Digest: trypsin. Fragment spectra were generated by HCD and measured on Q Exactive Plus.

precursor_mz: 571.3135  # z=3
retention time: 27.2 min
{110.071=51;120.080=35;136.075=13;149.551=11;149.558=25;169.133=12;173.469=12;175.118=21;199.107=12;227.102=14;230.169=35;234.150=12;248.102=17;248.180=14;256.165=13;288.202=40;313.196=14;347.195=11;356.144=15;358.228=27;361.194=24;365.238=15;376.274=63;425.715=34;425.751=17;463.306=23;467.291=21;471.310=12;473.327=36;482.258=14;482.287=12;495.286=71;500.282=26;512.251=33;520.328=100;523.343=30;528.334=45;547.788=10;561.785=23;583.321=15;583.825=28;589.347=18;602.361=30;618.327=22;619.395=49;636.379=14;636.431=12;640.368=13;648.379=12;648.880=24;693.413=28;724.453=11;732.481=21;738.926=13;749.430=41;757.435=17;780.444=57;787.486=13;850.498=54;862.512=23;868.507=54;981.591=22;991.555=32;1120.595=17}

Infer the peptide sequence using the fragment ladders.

The neutral mass of the precursor (m/z 571.3135, 3+) is 1710.919 Da.

y series, C-terminal end first, starting from the mass of water plus a proton (19.018):
y1 175.118: +156.100 = R
y? 602.361: +427.243 = an unresolved gap
y? 749.430: +147.069 = F
y? 862.512: +113.082 = L/I
y? 991.555: +129.043 = E
y? 1120.595: +129.040 = E
From the end of the y ladder to the whole peptide (MH+): 591.33 = an unresolved gap

The b series is read from the N-terminus and starts from a proton (1.007):
b1 358.228: +357.221 = Q with the terminal +229.16
b2 495.286: +137.058 = H

The complement of y 1120.595 lies 97.05 from b 495.286: P

Reading, N- to C-terminus: [+229.1629]-QHPEELF[427.243]R (unresolved stretches are given as masses). L is written for L/I.

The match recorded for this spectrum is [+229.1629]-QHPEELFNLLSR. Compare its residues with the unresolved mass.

Gap 427.243 -> NLLS (427.243)
Whole peptide: calculated 1710.926 Da, measured 1710.919.

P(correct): 99%
Ions assigned:
  110.071 H immonium
  120.080 F immonium
  175.118 y1
  230.169 cleaved tag
  356.144 PEE internal
  358.228 b1
  361.194 b4(2+)
  425.715 b5(2+)
  467.291 a2
  482.258 b6(2+)
  495.286 b2
  602.361 y5
  749.430 y6
  862.512 y7
  991.555 y8
  1120.595 y9